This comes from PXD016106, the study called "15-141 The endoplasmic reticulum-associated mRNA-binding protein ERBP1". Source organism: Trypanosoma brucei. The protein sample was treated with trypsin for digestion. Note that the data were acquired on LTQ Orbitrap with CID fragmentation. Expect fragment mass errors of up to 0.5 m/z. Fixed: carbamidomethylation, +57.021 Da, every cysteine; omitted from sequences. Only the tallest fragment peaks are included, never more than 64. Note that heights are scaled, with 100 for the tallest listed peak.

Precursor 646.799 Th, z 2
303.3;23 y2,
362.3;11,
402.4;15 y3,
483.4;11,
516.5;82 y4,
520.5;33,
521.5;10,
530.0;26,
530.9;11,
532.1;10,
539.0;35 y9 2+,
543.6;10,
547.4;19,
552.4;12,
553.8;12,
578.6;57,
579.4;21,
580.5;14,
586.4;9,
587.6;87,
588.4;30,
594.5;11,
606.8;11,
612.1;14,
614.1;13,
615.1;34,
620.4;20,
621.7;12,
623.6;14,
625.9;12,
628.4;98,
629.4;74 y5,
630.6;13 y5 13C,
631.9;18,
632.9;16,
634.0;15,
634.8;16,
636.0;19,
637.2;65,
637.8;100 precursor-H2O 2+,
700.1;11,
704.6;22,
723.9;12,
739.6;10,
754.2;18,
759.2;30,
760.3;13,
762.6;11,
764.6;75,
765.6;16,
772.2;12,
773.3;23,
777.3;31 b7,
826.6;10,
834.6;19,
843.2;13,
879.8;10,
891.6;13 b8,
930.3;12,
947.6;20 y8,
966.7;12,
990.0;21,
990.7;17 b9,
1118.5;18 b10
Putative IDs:
1. SEEGM[Oxidation]NINVQR: almost certain
Formula: C50H85N17O21S; Intensity explained: 28%; Cleavages seen: 7 of 10; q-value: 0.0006; Stretches of unproven order: S1-E2, G4-N6